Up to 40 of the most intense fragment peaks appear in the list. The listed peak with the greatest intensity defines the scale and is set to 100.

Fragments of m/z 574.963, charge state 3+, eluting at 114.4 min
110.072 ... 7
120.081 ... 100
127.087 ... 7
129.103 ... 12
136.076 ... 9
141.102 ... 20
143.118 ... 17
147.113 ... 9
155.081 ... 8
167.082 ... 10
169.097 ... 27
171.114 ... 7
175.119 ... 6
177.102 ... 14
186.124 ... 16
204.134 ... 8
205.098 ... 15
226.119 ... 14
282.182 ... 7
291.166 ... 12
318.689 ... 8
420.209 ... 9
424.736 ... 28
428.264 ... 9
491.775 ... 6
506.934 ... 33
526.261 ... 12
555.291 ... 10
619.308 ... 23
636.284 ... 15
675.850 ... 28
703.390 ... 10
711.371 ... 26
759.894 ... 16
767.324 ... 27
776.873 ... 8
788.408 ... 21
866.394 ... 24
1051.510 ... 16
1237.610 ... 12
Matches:
1. FGPALSVK[Carbamidomethyl]VMTDESGK, 0.90
Mods: carbamidomethylation on K8 | Formula: C75H123N19O25S | Calculated mass: 1721.8658 Da | Intensity explained: 81% | Cleavages seen: 13 of 15 | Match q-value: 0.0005 | Observed mass: 1721.867 Da | Order taken from the database: S6-V7, T11-D12
Fragment annotation: 120.081 is imm F; 506.934 is y14+++; 675.850 is y12++; 169.097 is internal PA; 767.324 is y7; 711.371 is y13++; 866.394 is y8; 619.308 is y11++; 788.408 is y15++; 141.102 is internal PA-CO; 759.894 is y14++; 1051.510 is y9; 186.124 is y2-H2O; 636.284 is y6; 205.098 is b2; 226.119 is internal GPA; 177.102 is a2; 291.166 is y3; 1237.610 is y11; 129.103 is y1-H2O; 526.261 is y9++; 555.291 is b6-H2O; 420.209 is y4; 147.113 is y1; 155.081 is internal GP; 204.134 is y2; 127.087 is internal GP-CO; 282.182 is internal PAL

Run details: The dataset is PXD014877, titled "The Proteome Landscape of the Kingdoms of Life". Recorded for this sample: organism: Gallus gallus; fraction: high-pH fraction 7. For digestion, trypsin was used. For these measurements the instrument was Q Exactive and fragmentation was done by HCD.